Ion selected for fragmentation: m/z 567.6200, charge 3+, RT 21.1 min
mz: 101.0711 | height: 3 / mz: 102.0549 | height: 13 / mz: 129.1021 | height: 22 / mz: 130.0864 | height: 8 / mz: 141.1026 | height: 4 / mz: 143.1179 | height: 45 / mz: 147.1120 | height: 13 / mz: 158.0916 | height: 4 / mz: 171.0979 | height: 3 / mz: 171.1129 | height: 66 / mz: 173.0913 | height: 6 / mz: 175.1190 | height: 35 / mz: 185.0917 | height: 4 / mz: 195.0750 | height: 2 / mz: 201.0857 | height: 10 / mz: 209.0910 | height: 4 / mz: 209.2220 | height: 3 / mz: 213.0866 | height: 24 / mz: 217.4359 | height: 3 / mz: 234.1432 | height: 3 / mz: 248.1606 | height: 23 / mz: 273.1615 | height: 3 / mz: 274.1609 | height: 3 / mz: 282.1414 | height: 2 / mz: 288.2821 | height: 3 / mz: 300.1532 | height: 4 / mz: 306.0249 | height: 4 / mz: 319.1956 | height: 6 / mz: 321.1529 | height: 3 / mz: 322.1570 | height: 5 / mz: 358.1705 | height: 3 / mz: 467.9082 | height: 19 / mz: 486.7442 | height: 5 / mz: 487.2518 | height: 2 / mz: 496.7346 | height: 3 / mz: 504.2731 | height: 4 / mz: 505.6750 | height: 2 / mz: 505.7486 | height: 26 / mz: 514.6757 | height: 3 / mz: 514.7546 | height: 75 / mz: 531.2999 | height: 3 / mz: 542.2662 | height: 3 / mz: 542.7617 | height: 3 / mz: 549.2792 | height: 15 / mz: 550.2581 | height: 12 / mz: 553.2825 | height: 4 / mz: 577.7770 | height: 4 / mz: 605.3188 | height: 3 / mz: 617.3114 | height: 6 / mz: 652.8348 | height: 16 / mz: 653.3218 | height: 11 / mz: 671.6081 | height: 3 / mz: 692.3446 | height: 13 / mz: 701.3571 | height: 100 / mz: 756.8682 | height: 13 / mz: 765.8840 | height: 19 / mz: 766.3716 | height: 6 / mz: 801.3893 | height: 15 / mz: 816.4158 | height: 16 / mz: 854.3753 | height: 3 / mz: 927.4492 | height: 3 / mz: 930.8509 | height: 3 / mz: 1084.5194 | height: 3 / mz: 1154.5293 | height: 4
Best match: VAEPAQREQSTGQATK
ID confidence: fairly confident
Modifications: none
Calculated mass: 1699.8489 Da
Error: -6.3 ppm
Share of listed intensity explained: 59%
Protein: Copine-6 (CPNE6, O95741)
Measured neutral mass: 1699.838 Da
Order not fixed by the main ion series: R7-Q9, G12-Q13
Identified fragments: 101.0711 imm(Q) | 102.0549 imm(E) | 129.1021 y1-H2O | 130.0864 y1-NH3 | 143.1179 a2 | 147.1120 y1 | 171.1129 b2 | 173.0913 internal-AT | 201.0857 internal-AE | 248.1606 y2 | 282.1414 b3-H2O | 300.1532 b3 | 319.1956 y3 | 358.1705 internal-TGQA | 467.9082 y13+++ | 487.2518 y5-NH3 | 496.7346 b9-NH3++ | 504.2731 y5 | 542.2662 internal-QREQ | 553.2825 y10++ | 605.3188 y6 | 617.3114 y11++ | 652.8348 y12++ | 692.3446 y7 | 701.3571 y13++ | 756.8682 y14-H2O++ | 765.8840 y14++ | 801.3893 y15++

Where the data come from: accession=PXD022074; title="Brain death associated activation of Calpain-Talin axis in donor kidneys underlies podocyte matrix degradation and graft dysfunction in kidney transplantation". Source species: Homo sapiens. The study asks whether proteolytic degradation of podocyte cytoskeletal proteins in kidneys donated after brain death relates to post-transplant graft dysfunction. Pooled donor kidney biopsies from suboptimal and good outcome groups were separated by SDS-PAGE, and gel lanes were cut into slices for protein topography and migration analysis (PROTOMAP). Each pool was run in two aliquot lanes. Sample conditions: run type: fraction series; material: kidney cortex biopsy, pooled; fraction: gel slice 12. Digest: trypsin. Run on Q Exactive HF.